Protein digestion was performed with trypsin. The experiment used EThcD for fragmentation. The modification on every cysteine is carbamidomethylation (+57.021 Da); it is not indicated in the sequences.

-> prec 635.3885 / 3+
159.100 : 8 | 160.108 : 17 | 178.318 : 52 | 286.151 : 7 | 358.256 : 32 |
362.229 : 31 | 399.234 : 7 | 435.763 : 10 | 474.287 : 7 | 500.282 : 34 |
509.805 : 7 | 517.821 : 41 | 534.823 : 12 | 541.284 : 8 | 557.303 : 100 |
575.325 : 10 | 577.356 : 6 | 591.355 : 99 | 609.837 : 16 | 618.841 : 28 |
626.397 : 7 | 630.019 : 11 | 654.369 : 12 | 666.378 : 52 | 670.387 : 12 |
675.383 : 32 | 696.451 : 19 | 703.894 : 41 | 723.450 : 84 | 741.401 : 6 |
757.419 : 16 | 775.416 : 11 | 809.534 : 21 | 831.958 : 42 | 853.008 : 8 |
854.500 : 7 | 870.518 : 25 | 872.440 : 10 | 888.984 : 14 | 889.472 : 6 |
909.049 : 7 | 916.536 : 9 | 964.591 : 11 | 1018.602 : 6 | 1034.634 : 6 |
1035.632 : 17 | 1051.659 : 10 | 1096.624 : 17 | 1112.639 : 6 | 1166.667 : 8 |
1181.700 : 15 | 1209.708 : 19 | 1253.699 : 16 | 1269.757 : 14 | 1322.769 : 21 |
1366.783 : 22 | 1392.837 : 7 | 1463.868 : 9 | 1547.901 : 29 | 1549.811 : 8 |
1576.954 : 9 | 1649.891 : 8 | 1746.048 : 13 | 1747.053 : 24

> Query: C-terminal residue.
Arginine [R].

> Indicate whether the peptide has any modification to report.
Negative.

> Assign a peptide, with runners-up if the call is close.
ALRQPLLEIFPPALLGR
Reliability: 99%

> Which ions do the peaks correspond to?
z1 at 159.100 | c3 at 358.256 | y7++ at 362.229 | y8++ at 435.763 | b9++ at 517.821 | b10++ at 591.355 | y6 at 626.397 | c6 at 696.451 | y7 at 723.450 | c7 at 809.534 | z8 at 854.500 | y8 at 870.518 | z16++ at 909.049 | b9 at 1034.634 | c9 at 1051.659 | z10 at 1096.624 | y10 at 1112.639 | b10 at 1181.700 | z11 at 1209.708 | c12 at 1392.837 | c13 at 1463.868 | z14 at 1547.901 | c14 at 1576.954 | c16-H at 1746.048 | c16 at 1747.053
Likely co-fragmented peptide: GGLLALTHALAMSLGPEVR (3+), giving y4 at 500.282 | y5 at 557.303 | y6 at 670.387 | y7 at 757.419 | b11 at 1018.602